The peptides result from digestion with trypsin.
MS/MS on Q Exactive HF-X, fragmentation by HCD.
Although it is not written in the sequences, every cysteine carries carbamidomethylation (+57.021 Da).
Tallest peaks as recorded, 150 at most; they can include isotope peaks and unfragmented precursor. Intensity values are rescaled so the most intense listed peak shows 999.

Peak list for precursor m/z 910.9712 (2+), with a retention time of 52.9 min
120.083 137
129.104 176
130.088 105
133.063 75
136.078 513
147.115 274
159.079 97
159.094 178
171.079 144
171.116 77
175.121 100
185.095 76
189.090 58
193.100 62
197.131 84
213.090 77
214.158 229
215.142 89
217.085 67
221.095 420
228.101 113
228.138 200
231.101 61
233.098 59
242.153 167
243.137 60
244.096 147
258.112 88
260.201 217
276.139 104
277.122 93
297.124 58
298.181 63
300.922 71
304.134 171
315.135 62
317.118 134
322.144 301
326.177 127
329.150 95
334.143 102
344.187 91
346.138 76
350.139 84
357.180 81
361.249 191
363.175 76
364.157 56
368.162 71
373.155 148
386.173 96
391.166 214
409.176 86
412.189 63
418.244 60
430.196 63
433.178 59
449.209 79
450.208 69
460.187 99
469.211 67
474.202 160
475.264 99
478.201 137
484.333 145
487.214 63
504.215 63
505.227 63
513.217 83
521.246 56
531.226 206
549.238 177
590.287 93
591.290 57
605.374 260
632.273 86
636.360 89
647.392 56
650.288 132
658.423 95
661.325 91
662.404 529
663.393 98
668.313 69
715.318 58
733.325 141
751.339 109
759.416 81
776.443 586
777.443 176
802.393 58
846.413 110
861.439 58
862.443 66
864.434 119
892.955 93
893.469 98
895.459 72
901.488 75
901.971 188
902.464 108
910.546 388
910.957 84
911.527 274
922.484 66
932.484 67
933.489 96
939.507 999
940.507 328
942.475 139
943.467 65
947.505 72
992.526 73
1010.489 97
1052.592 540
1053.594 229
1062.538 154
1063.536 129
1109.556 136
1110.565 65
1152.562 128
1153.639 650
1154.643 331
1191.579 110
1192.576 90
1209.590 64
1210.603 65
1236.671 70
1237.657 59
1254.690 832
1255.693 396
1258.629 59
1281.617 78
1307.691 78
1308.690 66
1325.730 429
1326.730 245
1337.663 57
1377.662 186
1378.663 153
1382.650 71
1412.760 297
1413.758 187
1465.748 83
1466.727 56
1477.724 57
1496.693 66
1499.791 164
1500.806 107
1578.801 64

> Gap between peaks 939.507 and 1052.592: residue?
Gap 113.085: leucine or isoleucine (L/I), residue mass 113.084.

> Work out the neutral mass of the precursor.
In daltons, 1819.928, from (m/z − 1.00728) × 2.

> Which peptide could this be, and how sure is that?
{"YGTSSATTLYNGPFTLK": "99%"}

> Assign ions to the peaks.
120.083: F immonium, 129.104: y1-H2O, 130.088: y1-NH3, 136.078: Y immonium, 147.115: y1, 159.079: int GT, 171.079: int TS-H2O, 189.090: int TS, 193.100: a2, 197.131: int TL-H2O, 215.142: int TL, 221.095: b2, 260.201: y2, 304.134: b3-H2O, 322.144: b3, 361.249: y3, 391.166: b4-H2O, 409.176: b4, 478.201: b5-H2O, 549.238: b6-H2O, 605.374: y5, 650.288: b7-H2O, 751.339: b8-H2O, 759.416: y7-NH3, 776.443: y7, 777.443: y7 isotope, 901.971: precursor-H2O++, 922.484: y8-NH3, 939.507: y8, 940.507: y8 isotope, 1052.592: y9, 1053.594: y9 isotope, 1153.639: y10, 1154.643: y10 isotope, 1236.671: y11-H2O, 1237.657: y11-NH3, 1254.690: y11, 1255.693: y11 isotope, 1325.730: y12, 1326.730: y12 isotope, 1412.760: y13, 1413.758: y13 isotope, 1499.791: y14, 1500.806: y14 isotope

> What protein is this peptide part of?
Peptide ABC transporter substrate-binding protein (CNY62_02685, A0A1D2LUF9, Brochothrix thermosphacta), residues 206 to 222; number of other genes with the same peptide: 1.

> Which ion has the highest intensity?
At m/z 939.507: y8, corresponding to the last 8 residues (YNGPFTLK), charge 1+.

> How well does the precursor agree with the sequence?
Since the calculated m/z is 910.9569, the error works out to +15.7 ppm.